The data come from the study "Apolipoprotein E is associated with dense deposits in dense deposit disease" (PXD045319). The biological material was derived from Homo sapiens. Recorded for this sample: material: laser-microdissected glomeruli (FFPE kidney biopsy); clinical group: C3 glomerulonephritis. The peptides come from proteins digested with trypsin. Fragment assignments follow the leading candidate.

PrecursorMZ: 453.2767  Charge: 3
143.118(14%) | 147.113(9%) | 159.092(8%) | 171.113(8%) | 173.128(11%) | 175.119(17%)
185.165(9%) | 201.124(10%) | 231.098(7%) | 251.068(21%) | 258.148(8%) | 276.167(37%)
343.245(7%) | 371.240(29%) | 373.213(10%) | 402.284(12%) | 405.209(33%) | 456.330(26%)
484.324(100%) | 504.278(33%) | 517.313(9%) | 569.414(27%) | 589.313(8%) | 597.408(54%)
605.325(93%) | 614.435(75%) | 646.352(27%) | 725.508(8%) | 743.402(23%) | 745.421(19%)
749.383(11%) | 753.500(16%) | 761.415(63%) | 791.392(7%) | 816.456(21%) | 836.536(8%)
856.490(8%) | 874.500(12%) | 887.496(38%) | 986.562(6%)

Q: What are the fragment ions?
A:
173.13 internal TV-28
175.12 y1
201.12 internal TV
231.10 internal ET
276.17 y2
343.25 a3
371.24 b3
405.21 y3
456.33 a4
484.32 b4
504.28 y4
569.41 a5
597.41 b5
605.33 y5
725.51 a6
743.40 y6-18
753.50 b6
761.42 y6
836.54 b7-18
856.49 y7-18
874.50 y7

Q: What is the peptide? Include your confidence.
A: RTLLIK[Formyl]TVETR - 90%